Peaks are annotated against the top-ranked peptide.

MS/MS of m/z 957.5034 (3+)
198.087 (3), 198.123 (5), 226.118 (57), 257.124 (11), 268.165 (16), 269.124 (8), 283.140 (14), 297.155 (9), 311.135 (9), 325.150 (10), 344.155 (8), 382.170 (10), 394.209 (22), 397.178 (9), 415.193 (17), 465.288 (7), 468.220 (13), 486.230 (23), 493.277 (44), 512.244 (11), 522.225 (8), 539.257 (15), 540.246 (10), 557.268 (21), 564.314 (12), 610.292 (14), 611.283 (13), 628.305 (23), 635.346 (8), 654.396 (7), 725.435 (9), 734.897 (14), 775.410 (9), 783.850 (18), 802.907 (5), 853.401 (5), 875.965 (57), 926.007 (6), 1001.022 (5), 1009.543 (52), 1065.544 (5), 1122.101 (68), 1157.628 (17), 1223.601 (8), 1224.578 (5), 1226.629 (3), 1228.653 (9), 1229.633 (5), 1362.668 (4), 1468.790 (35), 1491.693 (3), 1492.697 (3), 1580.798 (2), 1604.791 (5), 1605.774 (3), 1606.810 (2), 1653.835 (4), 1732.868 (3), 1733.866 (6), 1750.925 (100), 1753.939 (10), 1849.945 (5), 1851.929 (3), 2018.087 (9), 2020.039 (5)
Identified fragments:
198.123: int(PQ-CO)
226.118: int(PQ)
257.124: int(QQ)
268.165: int(PAV)
269.124: b_3-H2O
283.140: int(PGQ)
297.155: int(APQ)
344.155: int(SQQ)
394.209: int(APQP)
397.178: b_4-H2O
415.193: b_4
468.220: b_5-H2O
486.230: b_5
493.277: int(PQPAV)
539.257: b_6-H2O
540.246: b_6-NH3
557.268: b_6
610.292: b_7-H2O
611.283: b_7-NH3
628.305: b_7
654.396: y_5
725.435: y_6
734.897: y_13^2+
875.965: y_16^2+
1001.022: y_19-NH3^2+
1009.543: y_19^2+
1122.101: y_21^2+
1157.628: y_22^2+
1228.653: y_24^2+
1468.790: y_13
1750.925: y_16
2018.087: y_19
Likeliest peptide: ASQQAAAPQPAVPGQPQQGSFVAHKEIK [highly likely, 90%]
Elemental formula: C126H200N38O39
Precursor mass error: +1.7 ppm
Explained intensity: 78%
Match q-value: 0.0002
Organism: Mus musculus
Order not fixed by the main ion series: A1-Q4, P8-Q9, P10-V12, P13-Q15, P16-V22, H24-K28

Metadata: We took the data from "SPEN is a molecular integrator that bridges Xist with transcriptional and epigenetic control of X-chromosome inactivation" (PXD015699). Sample species: Mus musculus. Sample conditions: material: nuclear extract; extract: GFP-trap immunoprecipitate. The sample was digested using trypsin. Peptides were fragmented with HCD and the spectra were recorded on Q Exactive HF-X.